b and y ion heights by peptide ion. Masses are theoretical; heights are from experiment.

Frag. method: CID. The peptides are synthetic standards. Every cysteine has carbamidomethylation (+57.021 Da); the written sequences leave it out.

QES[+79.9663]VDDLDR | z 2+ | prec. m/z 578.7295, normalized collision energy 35
175.12, 7 y1
258.11, 6 b2
259.63, 1 y4++
290.15, 21 y2
317.15, 7 y5++
403.23, 22 y3
425.11, 3 b3
450.18, 5 y7++
514.70, 6 y8++
518.26, 27 y4
524.18, 14 b4
633.28, 100 y5
639.20, 10 b5
732.35, 9 y6
754.23, 3 b6
867.31, 2 b7
899.35, 13 y7
982.34, 2 b8
1028.39, 2 y8

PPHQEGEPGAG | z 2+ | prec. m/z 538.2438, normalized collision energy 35
301.15, 44 y4
436.70, 7 b8++
460.23, 4 b4
465.21, 25 b9++
487.21, 13 y6
489.72, 1 y10++
500.73, 100 b10++
589.27, 2 b5
616.26, 1 y7
646.29, 1 b6
744.32, 1 y8
775.34, 68 b7
929.41, 4 b9

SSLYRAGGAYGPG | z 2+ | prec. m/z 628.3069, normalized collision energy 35
230.11, 32 y3
288.16, 6 b3
393.18, 35 y4
451.22, 9 b4
464.21, 6 y5
484.73, 6 y10++
513.75, 9 b10++
521.24, 26 y6
541.27, 41 y11++
542.26, 26 b11++
578.26, 47 y7
584.79, 32 y12++
590.79, 47 b12++
607.32, 47 b5
649.29, 18 y8
678.36, 21 b6
735.38, 15 b7
792.40, 12 b8
805.40, 18 y9
863.44, 65 b9
968.46, 21 y10
1026.50, 100 b10
1081.54, 3 y11
1083.52, 97 b11

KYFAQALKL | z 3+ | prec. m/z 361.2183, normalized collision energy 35
132.10, 7 y1
187.14, 1 y3++
222.66, 9 y4++
255.64, 10 b4++
260.20, 6 y2
286.69, 9 y5++
292.17, 3 b2
319.67, 94 b5++
322.21, 4 y6++
355.19, 44 b6++
373.28, 34 y3
395.74, 1 y7++
411.73, 3 b7++
439.23, 22 b3
444.32, 100 y4
475.78, 27 b8++
477.28, 4 y8++
510.27, 31 b4
572.38, 4 y5
638.33, 14 b5
709.37, 1 b6

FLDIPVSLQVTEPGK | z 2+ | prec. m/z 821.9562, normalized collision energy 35
261.16, 3 b2
301.19, 9 y3
376.19, 25 b3
430.23, 3 y4
489.27, 12 b4
531.28, 3 y5
577.82, 5 y11++
630.35, 2 y6
634.37, 3 y12++
685.39, 2 b6
758.40, 4 y7
772.42, 1 b7
871.49, 2 y8
885.51, 2 b8
958.52, 6 y9
1013.57, 2 b9
1057.59, 2 y10
1112.64, 3 b10
1154.64, 100 y11
1213.68, 6 b11
1267.73, 2 y12
1342.73, 12 b12
1382.75, 5 y13